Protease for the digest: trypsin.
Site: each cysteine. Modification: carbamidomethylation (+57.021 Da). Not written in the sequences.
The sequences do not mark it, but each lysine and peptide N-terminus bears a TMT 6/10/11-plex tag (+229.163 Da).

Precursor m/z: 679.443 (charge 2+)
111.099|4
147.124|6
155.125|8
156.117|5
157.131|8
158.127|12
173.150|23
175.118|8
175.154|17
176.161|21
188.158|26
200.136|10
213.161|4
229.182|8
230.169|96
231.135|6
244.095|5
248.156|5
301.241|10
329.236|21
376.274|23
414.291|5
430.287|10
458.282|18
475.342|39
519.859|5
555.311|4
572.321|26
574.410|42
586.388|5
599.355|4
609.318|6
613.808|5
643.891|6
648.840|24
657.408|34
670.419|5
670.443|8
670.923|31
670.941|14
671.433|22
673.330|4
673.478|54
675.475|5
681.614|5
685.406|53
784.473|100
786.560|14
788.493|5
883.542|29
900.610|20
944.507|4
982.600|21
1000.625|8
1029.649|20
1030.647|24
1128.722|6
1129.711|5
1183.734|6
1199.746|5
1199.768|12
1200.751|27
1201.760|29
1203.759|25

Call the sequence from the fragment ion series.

At charge 2+, a precursor m/z of 679.443 gives a neutral mass of 1356.871 Da.

Reading the y ions from the C-terminus, with water plus a proton (19.018) as the start:
y1 376.274: +357.256 = K(+229.16)
y2 475.342: +99.068 = V
y3 574.410: +99.068 = V
y4 673.478: +99.068 = V
y5 786.560: +113.082 = L/I
y6 900.610: +114.050 = N
y7 1029.649: +129.039 = E
Between the last y ion and the whole peptide (MH+): 328.23 = V with the terminal +229.16

b series, reading in from the N-terminus, initial value a proton (1.007):
b1 329.236: +328.229 = V with the terminal +229.16
b2 458.282: +129.046 = E
b3 572.321: +114.039 = N
b4 685.406: +113.085 = L/I
b5 784.473: +99.067 = V
b6 883.542: +99.069 = V
b7 982.600: +99.058 = V
Subtracting water and the last b ion from MH+: 357.27 = K(+229.16)

The matching peptide is VENLVVVK; 1356.875 Da is its calculated mass. Caveat: nothing in these steps tells L from I.

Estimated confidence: near certain, 99%
Fragment matches: int LV at 213.161 | tag ion at 230.169 | a1 at 301.241 | b1 at 329.236 | y1 at 376.274 | a2 at 430.287 | b2 at 458.282 | y2 at 475.342 | b3 at 572.321 | y3 at 574.410 | a4 at 657.408 | parent-H2O(2+) at 670.443 | parent-NH3(2+) at 670.923 | y4 at 673.478 | b4 at 685.406 | b5 at 784.473 | y5 at 786.560 | b6 at 883.542 | y6 at 900.610 | b7 at 982.600 | y7 at 1029.649 | y7 iso1 at 1030.647